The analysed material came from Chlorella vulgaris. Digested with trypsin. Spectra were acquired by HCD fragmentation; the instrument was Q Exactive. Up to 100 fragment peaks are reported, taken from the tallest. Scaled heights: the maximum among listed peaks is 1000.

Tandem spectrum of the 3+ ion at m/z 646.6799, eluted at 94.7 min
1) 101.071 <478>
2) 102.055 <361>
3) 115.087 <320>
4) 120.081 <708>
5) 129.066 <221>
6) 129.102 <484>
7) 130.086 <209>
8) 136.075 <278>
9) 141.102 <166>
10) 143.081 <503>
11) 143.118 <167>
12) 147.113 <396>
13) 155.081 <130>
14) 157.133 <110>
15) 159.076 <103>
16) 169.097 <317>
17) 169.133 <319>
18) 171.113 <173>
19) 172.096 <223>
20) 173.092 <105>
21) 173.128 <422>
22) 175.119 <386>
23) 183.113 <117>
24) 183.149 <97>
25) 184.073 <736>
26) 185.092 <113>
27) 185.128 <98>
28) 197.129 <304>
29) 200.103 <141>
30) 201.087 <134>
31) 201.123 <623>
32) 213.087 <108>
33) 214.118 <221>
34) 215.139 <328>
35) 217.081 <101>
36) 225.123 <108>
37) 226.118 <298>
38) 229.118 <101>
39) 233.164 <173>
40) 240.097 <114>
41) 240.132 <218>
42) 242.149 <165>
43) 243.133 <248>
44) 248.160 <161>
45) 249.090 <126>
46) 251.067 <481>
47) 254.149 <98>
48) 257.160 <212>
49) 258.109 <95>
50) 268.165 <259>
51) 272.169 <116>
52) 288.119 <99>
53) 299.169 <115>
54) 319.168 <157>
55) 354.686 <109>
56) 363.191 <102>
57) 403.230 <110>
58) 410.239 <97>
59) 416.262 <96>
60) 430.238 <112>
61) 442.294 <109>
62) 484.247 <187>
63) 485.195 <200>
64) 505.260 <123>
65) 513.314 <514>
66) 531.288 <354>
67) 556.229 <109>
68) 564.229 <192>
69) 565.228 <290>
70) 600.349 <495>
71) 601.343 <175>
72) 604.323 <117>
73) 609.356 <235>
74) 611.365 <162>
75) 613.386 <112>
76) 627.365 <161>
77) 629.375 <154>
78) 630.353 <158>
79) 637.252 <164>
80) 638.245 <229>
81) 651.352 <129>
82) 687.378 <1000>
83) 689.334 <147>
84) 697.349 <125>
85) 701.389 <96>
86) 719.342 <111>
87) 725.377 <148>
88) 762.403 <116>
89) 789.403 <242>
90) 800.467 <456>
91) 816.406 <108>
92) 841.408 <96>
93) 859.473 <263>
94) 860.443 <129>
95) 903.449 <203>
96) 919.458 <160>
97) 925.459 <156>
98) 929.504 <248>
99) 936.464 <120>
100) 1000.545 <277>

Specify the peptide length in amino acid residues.
It contains 20 residues.

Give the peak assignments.
101.071 is immonium Q | 102.055 is immonium E | 115.087 is a2 | 143.081 is b2 | 175.119 is y1 | 214.118 is b3 | 240.132 is internal AAP | 242.149 is internal AAV | 257.160 is y5^2 | 268.165 is internal APV | 288.119 is internal ATD | 410.239 is b5 | 416.262 is y4 | 513.314 is y5 | 600.349 is y6 | 687.378 is y7 | 697.349 is b8 | 800.467 is y8 | 929.504 is y9 | 1000.545 is y10

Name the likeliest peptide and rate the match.
AAAPVATDLQAELSSPAAVR
Match probability: 99%

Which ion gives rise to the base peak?
m/z 687.378 is y7: the last 7 residues (SSPAAVR), charge 1+.

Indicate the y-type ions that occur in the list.
y1, y4, y5, y6, y7, y8, y9 and y10.

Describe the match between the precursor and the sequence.
With a calculated m/z of 646.6812, the error comes to -2.0 ppm.